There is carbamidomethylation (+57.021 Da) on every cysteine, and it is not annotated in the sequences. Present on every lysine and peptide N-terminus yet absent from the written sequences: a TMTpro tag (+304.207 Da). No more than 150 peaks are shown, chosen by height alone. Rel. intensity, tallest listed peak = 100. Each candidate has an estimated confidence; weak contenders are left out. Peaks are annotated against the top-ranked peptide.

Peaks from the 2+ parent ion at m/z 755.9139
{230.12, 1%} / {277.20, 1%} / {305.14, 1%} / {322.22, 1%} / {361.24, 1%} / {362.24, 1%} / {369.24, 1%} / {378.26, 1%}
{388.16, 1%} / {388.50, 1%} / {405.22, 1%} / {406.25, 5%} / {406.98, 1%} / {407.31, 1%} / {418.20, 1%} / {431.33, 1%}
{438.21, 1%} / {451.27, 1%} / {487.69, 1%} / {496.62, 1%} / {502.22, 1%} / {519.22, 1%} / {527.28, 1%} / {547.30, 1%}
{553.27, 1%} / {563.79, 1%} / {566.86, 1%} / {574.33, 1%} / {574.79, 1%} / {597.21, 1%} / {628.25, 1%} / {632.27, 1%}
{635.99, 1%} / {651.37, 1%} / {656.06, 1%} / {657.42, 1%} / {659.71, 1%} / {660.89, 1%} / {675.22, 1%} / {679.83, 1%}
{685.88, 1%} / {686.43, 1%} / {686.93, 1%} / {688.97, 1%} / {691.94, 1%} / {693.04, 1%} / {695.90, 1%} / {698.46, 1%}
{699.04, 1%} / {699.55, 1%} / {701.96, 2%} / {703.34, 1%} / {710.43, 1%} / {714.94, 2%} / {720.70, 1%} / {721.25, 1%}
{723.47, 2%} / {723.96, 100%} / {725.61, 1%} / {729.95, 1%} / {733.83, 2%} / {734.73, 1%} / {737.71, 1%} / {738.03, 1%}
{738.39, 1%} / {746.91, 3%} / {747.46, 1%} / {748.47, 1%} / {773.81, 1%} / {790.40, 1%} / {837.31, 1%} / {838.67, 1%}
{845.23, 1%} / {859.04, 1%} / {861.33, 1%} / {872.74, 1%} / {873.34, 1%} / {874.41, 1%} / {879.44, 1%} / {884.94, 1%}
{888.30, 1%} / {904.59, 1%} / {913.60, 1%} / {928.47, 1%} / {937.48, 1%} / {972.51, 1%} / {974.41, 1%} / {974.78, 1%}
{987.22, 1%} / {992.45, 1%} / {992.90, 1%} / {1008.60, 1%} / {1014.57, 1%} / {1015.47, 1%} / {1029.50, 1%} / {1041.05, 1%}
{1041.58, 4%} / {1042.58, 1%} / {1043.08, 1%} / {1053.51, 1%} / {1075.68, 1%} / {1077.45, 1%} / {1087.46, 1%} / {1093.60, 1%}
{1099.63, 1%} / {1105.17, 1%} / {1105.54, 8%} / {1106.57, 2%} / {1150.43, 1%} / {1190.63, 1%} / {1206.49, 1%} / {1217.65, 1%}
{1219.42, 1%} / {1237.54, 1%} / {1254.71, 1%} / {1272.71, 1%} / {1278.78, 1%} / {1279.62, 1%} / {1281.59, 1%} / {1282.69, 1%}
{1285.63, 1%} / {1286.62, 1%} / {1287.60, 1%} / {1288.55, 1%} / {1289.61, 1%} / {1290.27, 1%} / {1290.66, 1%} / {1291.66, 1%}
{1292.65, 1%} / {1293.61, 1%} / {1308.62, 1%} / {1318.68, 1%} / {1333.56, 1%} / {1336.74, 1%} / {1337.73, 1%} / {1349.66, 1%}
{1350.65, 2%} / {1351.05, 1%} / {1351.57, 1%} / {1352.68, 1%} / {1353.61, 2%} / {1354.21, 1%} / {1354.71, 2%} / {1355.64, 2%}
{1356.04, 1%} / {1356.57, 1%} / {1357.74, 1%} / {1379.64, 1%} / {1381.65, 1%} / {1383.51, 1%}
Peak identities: 1105.54 = y(11)+; 406.25 = b(1)+; 746.91 = precursor-H2O++; 1106.57 = y(11)+ isotope
Peptide candidates:
#1 TPAM[Oxidation]ASITGSVR, probability 60%
#2 other, probability 40%
Precursor neutral mass: 1509.813 Da

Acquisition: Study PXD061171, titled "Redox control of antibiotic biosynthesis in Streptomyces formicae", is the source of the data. In terms of species, the sample is from Streptomyces formicae. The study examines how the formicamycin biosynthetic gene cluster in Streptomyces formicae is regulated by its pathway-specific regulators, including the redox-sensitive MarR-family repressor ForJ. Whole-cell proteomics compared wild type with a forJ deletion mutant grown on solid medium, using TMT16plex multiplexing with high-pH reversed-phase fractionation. Experimental condition: material: whole-cell biomass; medium: SFM agar; time: 5 days growth. The peptides come from proteins digested with trypsin. MS2 spectra: CID, acquired on Orbitrap Eclipse. Fragments were measured at unit resolution, so match them within 0.5 m/z.